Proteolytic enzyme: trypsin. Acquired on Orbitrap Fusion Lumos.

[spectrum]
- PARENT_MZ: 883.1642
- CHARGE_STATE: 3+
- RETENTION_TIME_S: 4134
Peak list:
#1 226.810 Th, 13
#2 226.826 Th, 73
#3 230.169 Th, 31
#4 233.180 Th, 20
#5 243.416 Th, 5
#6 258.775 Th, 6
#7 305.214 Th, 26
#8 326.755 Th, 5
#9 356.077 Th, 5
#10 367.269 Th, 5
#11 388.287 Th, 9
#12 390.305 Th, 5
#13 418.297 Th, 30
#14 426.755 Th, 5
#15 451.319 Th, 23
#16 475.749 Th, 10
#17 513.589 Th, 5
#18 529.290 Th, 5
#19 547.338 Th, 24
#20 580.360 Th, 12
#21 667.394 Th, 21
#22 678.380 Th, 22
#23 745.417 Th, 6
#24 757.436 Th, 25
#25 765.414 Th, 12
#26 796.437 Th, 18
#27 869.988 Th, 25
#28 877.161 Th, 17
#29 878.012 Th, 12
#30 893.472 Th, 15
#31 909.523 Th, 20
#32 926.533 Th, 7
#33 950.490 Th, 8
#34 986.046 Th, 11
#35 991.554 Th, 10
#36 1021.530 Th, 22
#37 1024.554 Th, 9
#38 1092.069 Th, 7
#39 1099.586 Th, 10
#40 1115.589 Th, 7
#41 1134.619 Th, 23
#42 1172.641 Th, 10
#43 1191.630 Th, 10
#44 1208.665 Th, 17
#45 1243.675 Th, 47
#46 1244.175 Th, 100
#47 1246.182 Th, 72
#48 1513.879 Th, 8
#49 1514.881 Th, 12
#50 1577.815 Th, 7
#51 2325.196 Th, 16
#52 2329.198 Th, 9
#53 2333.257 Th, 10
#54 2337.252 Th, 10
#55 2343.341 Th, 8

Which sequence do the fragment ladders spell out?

With m/z 883.1642 and charge 3+, the precursor has a neutral mass of 2646.471 Da.

y series, C-terminal end first, starting from the mass of water plus a proton (19.018):
y1 451.319: +432.301 = K(+304.21)
y2 580.360: +129.041 = E
y3 667.394: +87.034 = S
y4 796.437: +129.043 = E
y5 909.523: +113.086 = L/I
y6 1024.554: +115.031 = D
y8 1513.879: +489.325 = a gap that may be G + K(+304.21) (this step gives no order)
Step from the final y ion to the whole peptide (MH+): 1133.60 = a gap, not read here

b series, reading in from the N-terminus, initial value a proton (1.007):
b1 418.297: +417.290 = L/I with the terminal +304.21
b2 547.338: +129.041 = E
b3 678.380: +131.042 = M
b4 765.414: +87.034 = S
b5 893.472: +128.058 = Q
b6 950.490: +57.018 = G
b7 1021.530: +71.040 = A
b8 1134.619: +113.089 = L/I
b9 1191.630: +57.011 = G

Given the precursor mass, the b ion at 1191.630 and the y ion at 1024.554 break bonds that are 432.30 apart: K(+304.21)

Match = [TMTpro]-LEMSQGAIGK[TMTpro]DLESEK[TMTpro], mass (calc.) = 2646.472 Da. The ladders do not distinguish L from I.

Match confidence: 99%
Peak assignments:
418.297  b1
305.214  cleaved tag
869.988  b11²⁺
757.436  y8²⁺
547.338  b2
451.319  y1
1134.619  b8
678.380  b3
1021.530  b7
667.394  y3
909.523  y5
796.437  y4
877.161  precursor-H2O³⁺
893.472  b5
1514.881  y8 M+1
878.012  y11²⁺
580.360  y2
765.414  b4
1191.630  b9
1024.554  y6
950.490  b6
1513.879  y8
926.533  b12²⁺
1115.589  y15²⁺
390.305  a1